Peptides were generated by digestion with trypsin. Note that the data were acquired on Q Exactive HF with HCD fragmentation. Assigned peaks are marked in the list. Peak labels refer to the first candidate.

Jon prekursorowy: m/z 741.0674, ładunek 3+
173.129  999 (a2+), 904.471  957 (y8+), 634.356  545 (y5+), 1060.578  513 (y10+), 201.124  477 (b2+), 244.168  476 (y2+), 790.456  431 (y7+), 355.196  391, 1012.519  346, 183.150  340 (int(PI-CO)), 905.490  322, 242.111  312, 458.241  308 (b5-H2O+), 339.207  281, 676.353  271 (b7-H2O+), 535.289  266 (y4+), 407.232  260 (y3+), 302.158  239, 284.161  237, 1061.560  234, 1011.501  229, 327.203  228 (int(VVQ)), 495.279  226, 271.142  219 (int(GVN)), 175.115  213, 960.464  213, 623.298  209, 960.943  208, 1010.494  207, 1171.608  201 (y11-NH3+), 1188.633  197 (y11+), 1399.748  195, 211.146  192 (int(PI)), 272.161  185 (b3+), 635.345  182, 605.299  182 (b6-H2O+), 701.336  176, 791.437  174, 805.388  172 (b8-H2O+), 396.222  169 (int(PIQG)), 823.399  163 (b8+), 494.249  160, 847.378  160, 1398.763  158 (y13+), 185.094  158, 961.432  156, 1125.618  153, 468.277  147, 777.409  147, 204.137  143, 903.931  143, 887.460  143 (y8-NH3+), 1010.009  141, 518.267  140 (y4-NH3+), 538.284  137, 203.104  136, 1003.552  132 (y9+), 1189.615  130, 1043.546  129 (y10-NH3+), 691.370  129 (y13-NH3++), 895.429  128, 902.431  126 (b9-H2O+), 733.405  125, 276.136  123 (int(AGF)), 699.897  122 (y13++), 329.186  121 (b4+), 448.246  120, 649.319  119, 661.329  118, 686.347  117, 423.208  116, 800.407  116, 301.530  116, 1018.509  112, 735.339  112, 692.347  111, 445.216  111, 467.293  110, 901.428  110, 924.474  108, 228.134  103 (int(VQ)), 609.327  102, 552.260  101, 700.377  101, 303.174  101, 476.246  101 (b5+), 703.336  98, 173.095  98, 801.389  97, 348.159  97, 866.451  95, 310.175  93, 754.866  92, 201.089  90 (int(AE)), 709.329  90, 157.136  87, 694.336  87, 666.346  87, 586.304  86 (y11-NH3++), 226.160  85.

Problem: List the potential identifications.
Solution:
1. SIAGFFAEPIQGVNGVVQYPK: confident

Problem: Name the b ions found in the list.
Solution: b2, b3, b4, b5 and b8.

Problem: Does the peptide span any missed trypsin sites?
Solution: None.

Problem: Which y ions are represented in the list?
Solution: y2, y3, y4, y5, y7, y8, y9, y10, y11 and y13.

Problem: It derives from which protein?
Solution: Alanine--glyoxylate aminotransferase 2, mitochondrial (AGXT2, Q9BYV1), residues 280 to 300.